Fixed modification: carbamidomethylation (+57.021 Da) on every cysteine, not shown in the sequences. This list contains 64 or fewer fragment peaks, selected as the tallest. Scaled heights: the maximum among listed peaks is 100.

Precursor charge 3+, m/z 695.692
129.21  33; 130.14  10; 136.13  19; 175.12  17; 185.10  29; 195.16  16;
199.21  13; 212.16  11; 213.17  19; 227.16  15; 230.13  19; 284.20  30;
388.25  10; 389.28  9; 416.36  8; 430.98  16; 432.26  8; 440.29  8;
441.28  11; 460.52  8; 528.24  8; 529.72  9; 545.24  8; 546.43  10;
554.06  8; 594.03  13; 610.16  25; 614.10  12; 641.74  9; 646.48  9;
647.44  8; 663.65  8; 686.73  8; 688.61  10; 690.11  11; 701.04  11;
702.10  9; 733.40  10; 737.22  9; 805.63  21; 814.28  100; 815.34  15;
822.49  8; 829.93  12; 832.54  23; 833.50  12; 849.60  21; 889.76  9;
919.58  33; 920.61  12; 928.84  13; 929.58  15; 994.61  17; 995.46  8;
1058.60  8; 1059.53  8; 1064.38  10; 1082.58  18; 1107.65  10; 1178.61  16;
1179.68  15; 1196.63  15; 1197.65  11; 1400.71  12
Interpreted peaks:
175.12  y1 +R
416.36  y3 +LK
832.54  y7
919.58  y8 +S
460.52  y8^2
1082.58  y9 +Y
1196.63  y10 +N
1400.71  y12 +GF
701.04  y12^2
814.28  y14^2 +PE
849.60  y15^2 +A
928.84  y17^2 +GT
230.13  b2 +TQ
388.25  b4 +GT
1178.61  y10-H2O
663.65  y11-H2O^2
212.16  b2-H2O
213.17  b2-NH3
441.28  b5-H2O
528.24  a6
136.13  imm(Y)
833.50  y7 M+1
920.61  y8 M+1
1197.65  y10 M+1
Sequence: TQGTAPEGFNYSTTTLLKR
Est. probability: 99%
Alternative assignments: none
Modified residues: none
Chemical formula: C91H145N25O31
Bonds covered: 10 of 18
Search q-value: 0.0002
Observed mass: 2084.054 Da

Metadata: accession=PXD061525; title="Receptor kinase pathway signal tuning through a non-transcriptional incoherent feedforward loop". The sample under study is from Arabidopsis thaliana. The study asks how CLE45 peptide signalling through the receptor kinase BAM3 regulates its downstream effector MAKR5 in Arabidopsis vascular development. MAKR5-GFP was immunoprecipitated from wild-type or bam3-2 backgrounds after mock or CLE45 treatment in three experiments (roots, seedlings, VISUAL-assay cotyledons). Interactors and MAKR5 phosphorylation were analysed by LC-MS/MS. Sample details: treatment: mock; material: seedlings; time: 2 h treatment; extract: anti-GFP immunoprecipitate, MAKR5 gel band 60-100 kDa. For digestion, trypsin was used. Acquisition instrument: Orbitrap Fusion. Fragment m/z values are accurate only to about 0.5.